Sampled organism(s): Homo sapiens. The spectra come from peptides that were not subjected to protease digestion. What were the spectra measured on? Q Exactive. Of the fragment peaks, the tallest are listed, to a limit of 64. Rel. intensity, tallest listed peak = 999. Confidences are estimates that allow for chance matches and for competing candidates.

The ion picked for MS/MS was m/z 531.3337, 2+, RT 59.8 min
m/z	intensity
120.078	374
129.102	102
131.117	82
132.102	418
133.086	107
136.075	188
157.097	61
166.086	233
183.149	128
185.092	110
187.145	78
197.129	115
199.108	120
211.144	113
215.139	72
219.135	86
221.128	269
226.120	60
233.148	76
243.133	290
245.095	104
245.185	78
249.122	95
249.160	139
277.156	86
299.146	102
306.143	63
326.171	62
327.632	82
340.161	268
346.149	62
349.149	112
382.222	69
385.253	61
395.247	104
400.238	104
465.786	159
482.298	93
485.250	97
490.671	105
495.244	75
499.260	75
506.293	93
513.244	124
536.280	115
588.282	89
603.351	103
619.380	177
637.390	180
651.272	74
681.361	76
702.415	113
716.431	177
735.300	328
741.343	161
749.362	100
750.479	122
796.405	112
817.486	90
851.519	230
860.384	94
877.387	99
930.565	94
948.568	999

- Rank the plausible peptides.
    LPTIKYLTL - almost certain

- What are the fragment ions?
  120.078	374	none
129.102	102	none
131.117	82	none
132.102	418	y1
133.086	107	none
136.075	188	imm. Y
157.097	61	none
166.086	233	none
183.149	128	a2
185.092	110	none
187.145	78	none
197.129	115	none
199.108	120	none
211.144	113	b2
215.139	72	y2-H2O
219.135	86	none
221.128	269	none
226.120	60	none
233.148	76	y2
243.133	290	none
245.095	104	none
245.185	78	none
249.122	95	none
249.160	139	none
277.156	86	none
299.146	102	none
306.143	63	none
326.171	62	none
327.632	82	none
340.161	268	none
346.149	62	none
349.149	112	none
382.222	69	none
385.253	61	none
395.247	104	none
400.238	104	none
465.786	159	b8(2+)
482.298	93	none
485.250	97	none
490.671	105	none
495.244	75	none
499.260	75	none
506.293	93	internal-TIKY
513.244	124	none
536.280	115	none
588.282	89	none
603.351	103	internal-PTIKY
619.380	177	y5-H2O
637.390	180	y5
651.272	74	none
681.361	76	none
702.415	113	none
716.431	177	b6
735.300	328	none
741.343	161	none
749.362	100	none
750.479	122	y6
796.405	112	none
817.486	90	none
851.519	230	y7
860.384	94	none
877.387	99	none
930.565	94	b8
948.568	999	y8

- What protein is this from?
  GPI inositol-deacylase (PGAP1, Q75T13), residues 420 to 428.

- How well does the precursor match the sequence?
  m/z (calc) = 531.3339; error = -0.4 ppm.